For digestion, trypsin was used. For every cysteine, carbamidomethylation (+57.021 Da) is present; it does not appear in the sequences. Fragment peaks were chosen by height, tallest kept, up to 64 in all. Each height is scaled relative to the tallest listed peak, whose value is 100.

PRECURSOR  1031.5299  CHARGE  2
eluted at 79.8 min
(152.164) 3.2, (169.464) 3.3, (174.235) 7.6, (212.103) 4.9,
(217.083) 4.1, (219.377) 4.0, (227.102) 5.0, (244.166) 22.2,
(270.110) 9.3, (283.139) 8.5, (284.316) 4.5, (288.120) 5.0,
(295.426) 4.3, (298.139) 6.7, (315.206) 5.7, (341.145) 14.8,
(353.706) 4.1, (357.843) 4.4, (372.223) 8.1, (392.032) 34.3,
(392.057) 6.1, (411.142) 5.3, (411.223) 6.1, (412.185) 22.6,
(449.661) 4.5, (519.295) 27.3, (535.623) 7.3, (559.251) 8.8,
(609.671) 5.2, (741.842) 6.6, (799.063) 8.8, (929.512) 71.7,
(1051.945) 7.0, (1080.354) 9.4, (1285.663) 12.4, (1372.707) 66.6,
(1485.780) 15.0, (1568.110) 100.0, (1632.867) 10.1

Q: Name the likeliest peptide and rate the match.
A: ESAAAFLSENLPEAIFGAPK
ID confidence: high, 99%

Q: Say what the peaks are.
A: 217.083 [b2+]; 227.102 [int. PE]; 244.166 [y2+]; 270.110 [b3-H2O+]; 288.120 [b3+]; 298.139 [int. PEA]; 315.206 [y3+]; 341.145 [b4-H2O+]; 372.223 [y4+]; 411.223 [int. LPEA]; 412.185 [b5-H2O+]; 519.295 [y5+]; 559.251 [b6-H2O+]; 929.512 [y9+]; 1285.663 [y12+]; 1372.707 [y13+]; 1485.780 [y14+]; 1632.867 [y15+]

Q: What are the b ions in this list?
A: b2 and b3.

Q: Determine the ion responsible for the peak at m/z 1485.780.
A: The ion y14+ accounts for m/z 1485.780: the last 14 residues (LSENLPEAIFGAPK), charge 1+.

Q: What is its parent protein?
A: CPSF_A domain-containing protein (A0A5K4FB81), residues 845 to 864; the same sequence is also encoded elsewhere (other genes: 1).

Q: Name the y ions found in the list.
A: y2, y3, y4, y5, y9, y12, y13, y14 and y15.